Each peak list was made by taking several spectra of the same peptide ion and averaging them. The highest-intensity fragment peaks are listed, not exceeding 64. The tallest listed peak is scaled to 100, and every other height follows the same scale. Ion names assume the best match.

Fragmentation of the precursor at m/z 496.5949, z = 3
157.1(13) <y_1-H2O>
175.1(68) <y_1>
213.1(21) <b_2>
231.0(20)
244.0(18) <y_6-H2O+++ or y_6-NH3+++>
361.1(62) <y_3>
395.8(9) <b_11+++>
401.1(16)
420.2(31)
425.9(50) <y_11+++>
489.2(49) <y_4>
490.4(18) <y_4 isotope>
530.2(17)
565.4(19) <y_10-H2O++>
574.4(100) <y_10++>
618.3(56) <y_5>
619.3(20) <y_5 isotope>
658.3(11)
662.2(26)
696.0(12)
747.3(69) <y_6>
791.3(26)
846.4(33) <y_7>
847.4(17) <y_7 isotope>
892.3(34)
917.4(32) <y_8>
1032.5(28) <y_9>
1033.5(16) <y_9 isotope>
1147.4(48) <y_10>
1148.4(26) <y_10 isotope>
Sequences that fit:
  VLKDDAVEEKGER - near certain, 99%
Mods: none
Formula: C62H106N18O24
Calculated monoisotopic mass: 1486.7627 Da
Matched intensity: 80%
Bonds covered: 11 of 12

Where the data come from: In terms of species, the sample is from Zea mays. Fragmentation method: HCD. Fragments were measured at unit resolution, so match them within 0.5 m/z.